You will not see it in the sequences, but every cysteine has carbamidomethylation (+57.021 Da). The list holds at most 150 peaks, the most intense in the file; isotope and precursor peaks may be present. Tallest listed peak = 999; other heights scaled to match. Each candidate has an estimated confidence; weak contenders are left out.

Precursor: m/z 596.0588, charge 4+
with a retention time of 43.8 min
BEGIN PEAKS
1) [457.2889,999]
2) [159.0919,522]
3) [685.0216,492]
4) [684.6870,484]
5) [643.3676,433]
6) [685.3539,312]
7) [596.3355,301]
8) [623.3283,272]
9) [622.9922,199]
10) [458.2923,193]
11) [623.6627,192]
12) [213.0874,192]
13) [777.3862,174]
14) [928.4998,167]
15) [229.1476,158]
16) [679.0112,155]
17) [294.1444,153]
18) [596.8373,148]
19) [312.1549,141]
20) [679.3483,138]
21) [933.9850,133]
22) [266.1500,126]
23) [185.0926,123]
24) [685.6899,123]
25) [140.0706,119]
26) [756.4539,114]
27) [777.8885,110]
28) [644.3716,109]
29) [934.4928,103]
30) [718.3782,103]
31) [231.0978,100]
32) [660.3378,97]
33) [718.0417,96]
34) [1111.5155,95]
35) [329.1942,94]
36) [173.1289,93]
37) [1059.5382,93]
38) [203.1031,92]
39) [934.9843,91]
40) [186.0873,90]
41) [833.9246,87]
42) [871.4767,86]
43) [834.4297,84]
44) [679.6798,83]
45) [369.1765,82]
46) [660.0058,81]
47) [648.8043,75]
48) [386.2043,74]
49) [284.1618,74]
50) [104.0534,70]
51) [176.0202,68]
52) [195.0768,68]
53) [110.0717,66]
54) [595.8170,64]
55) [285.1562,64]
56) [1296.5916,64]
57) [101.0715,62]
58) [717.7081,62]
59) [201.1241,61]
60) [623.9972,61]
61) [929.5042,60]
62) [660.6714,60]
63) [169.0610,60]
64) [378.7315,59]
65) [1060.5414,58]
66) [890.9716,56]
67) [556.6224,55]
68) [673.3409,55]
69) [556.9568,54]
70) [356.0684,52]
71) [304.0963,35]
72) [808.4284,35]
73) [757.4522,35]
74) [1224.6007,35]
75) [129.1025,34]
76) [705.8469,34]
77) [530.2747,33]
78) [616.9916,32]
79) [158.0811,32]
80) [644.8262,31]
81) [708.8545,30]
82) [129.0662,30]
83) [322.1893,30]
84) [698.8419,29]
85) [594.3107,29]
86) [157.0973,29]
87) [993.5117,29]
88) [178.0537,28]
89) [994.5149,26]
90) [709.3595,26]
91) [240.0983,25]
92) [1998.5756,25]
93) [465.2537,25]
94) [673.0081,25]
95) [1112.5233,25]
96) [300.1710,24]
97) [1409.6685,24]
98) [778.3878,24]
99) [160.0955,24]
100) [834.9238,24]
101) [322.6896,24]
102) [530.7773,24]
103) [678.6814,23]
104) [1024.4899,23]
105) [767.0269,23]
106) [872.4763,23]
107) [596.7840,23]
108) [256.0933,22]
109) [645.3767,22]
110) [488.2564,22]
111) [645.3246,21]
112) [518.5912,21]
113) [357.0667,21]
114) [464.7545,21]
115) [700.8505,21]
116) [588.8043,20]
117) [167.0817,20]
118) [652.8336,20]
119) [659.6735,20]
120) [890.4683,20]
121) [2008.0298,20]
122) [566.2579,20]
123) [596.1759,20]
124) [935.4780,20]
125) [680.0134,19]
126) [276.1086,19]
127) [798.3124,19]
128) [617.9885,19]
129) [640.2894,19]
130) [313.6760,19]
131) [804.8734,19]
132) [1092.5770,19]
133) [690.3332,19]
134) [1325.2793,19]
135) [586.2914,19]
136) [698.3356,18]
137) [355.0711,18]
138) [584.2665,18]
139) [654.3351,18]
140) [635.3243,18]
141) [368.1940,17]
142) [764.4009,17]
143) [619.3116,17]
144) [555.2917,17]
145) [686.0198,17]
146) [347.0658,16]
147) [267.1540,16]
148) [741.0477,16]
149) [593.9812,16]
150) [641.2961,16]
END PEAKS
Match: ETVGQSLLHQTQMGDIWPGRK
Confidence: firm
Precursor mass error: +4.3 ppm
Share of listed intensity explained: 68%
Backbone bonds with an ion: 14 of 20
Organism: Homo sapiens
Stretches of unproven order: E1-T2, G4-Q5, T11-Q12, P18-K21
Matched peaks: {"457.2889": "y4", "229.1476": "y4++", "643.3676": "y5", "322.1893": "y5++", "756.4539": "y6", "378.7315": "y6++", "871.4767": "y7", "928.4998": "y8", "464.7545": "y8++", "1059.5382": "y9", "530.2747": "y9++", "644.8262": "y11++", "708.8545": "y12++", "777.3862": "y13++", "518.5912": "y13+++", "833.9246": "y14++", "890.4683": "y15++", "593.9812": "y15+++", "933.9850": "y16++", "622.9922": "y16+++", "684.6870": "y18+++", "717.7081": "y19+++", "231.0978": "b2", "129.1025": "y1-H2O", "313.6760": "y5-NH3++", "213.0874": "b2-H2O", "312.1549": "b3-H2O", "369.1765": "b4-H2O", "584.2665": "b6-H2O", "698.3356": "b7-NH3", "588.8043": "b11-H2O++", "652.8336": "b12-H2O++", "804.8734": "b15-NH3++", "203.1031": "a2", "157.0973": "int(VG)", "173.1289": "int(TV-CO)", "186.0873": "int(GQ)", "201.1241": "int(TV)", "285.1562": "int(VGQ)", "300.1710": "int(IW)", "304.0963": "int(MGD)", "386.2043": "int(TVGQ)", "101.0715": "immonium Q", "104.0534": "immonium M", "110.0717": "immonium H", "159.0919": "immonium W", "160.0955": "immonium W iso1", "322.6896": "y5++ iso1", "458.2923": "y4 iso1", "530.7773": "y9++ iso1", "594.3107": "y15+++ iso1", "623.3283": "y16+++ iso1", "623.6627": "y16+++ iso2", "623.9972": "y16+++ iso3", "644.3716": "y5 iso1", "645.3246": "y11++ iso1", "645.3767": "y5 iso2", "685.0216": "y18+++ iso1", "685.3539": "y18+++ iso2", "685.6899": "y18+++ iso3", "709.3595": "y12++ iso1", "718.0417": "y19+++ iso1", "718.3782": "y19+++ iso2", "757.4522": "y6 iso1", "777.8885": "y13++ iso1", "778.3878": "y13++ iso2", "834.4297": "y14++ iso1", "834.9238": "y14++ iso2", "872.4763": "y7 iso1", "929.5042": "y8 iso1", "934.4928": "y16++ iso1", "1060.5414": "y9 iso1"}

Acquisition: Organism(s): Homo sapiens. Experimental condition: strain: U2OS; material: cells; method: Q Exactive HF; fraction: F5. Proteolysis was carried out with trypsin. Spectra were acquired by HCD fragmentation.